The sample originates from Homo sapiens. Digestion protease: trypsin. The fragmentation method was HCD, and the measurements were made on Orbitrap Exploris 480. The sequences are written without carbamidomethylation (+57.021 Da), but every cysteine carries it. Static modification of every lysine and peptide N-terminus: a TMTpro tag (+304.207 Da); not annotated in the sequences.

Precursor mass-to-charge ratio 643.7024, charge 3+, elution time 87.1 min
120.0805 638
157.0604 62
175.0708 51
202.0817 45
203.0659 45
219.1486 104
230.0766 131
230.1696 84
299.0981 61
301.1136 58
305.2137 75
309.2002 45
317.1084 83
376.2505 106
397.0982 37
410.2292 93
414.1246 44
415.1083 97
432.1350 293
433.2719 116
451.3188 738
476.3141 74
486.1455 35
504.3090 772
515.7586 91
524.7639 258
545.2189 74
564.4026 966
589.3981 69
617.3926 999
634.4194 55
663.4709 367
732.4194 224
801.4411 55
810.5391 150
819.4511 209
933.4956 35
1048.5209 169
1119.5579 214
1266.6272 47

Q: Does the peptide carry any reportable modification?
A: Yes. Modification list: deamidation on N5.

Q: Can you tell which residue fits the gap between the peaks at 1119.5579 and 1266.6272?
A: The spacing comes out at 147.0693. That corresponds to phenylalanine (F), residue mass 147.0684.

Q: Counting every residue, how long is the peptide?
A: 13 residues in total.

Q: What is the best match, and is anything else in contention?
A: AGALN(deam)SNDAFVLK - 0.99

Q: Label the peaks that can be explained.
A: 451.3188 y1 | 564.4026 y2 | 663.4709 y3 | 810.5391 y4 | 376.2505 b1 | 433.2719 b2 | 504.3090 b3 | 617.3926 b4 | 732.4194 b5 | 819.4511 b6 | 933.4956 b7 | 1048.5209 b8 | 1119.5579 b9 | 1266.6272 b10 | 801.4411 b6-H2O | 476.3141 a3 | 589.3981 a4 | 175.0708 N(deam)S-CO internal | 202.0817 SN internal | 203.0659 N(deam)S internal | 230.0766 ND internal | 299.0981 N(deam)SN-H2O internal | 301.1136 NDA internal | 317.1084 N(deam)SN internal | 432.1350 N(deam)SND internal | 120.0805 imm F | 305.2137 whole tag

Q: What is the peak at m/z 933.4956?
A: It is b7 at m/z 933.4956: the first 7 residues (AGALNSN), charge 1+.

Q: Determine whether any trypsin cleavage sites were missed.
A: It has none.

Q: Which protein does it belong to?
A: Gelsolin (GSN, P06396), residues 585 to 597; it is shared, with other genes numbering 1.

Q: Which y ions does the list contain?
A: y1, y2, y3 and y4.